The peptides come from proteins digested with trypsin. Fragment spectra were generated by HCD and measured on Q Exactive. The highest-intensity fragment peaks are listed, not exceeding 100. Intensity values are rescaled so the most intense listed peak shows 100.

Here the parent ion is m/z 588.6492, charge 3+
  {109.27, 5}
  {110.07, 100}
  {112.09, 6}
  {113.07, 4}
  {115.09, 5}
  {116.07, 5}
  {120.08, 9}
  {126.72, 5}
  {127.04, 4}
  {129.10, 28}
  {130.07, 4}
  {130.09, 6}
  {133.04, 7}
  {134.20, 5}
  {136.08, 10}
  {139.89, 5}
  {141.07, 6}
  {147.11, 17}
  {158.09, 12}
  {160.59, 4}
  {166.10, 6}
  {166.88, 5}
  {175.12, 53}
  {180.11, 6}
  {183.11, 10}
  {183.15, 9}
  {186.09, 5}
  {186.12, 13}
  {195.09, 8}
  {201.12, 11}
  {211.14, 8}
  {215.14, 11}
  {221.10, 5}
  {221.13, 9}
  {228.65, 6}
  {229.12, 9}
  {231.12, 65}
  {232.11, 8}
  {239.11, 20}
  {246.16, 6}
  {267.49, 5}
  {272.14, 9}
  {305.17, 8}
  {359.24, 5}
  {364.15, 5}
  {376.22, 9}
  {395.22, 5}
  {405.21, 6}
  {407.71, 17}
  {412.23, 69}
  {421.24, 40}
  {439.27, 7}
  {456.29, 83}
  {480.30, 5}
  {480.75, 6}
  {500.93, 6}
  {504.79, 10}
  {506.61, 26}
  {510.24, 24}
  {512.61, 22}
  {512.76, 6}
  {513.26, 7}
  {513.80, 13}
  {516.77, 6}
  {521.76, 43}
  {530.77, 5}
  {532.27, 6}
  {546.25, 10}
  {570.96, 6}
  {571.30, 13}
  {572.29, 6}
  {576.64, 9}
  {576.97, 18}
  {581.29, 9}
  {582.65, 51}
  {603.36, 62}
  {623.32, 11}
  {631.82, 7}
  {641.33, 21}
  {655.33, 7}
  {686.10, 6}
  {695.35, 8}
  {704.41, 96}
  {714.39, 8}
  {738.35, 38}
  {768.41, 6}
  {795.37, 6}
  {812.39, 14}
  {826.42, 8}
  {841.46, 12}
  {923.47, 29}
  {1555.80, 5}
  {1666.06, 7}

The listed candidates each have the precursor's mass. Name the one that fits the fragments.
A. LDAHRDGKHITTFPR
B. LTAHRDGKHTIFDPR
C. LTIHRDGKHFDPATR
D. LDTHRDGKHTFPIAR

Answer: D, LDTHRDGKHTFPIAR. Matches (b and y ions) = 3 for A, 2 for B, 3 for C and 19 for D.

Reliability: secure
Identified fragments:
immonium H: 110.07
immonium R-NH3: 112.09
immonium F: 120.08
y1-NH3: 158.09
y1: 175.12
internal PI-CO: 183.15
internal GK: 186.12
a2: 201.12
internal PI: 211.14
internal TH-H2O: 221.10
y4++: 228.65
b2: 229.12
internal TH: 239.11
y2: 246.16
internal RD: 272.14
y3: 359.24
y7-H2O++: 412.23
y7++: 421.24
y4: 456.29
y9-H2O++: 504.79
internal DTHR: 510.24
y13+++: 512.61
y9++: 513.80
b9-H2O++: 521.76
b9++: 530.77
y10++: 571.30
b10-H2O++: 572.29
b10++: 581.29
prec-H2O+++: 582.65
y5: 603.36
b5: 623.32
y6: 704.41
b6: 738.35
y13++: 768.41
b7: 795.37
y7: 841.46
b8: 923.47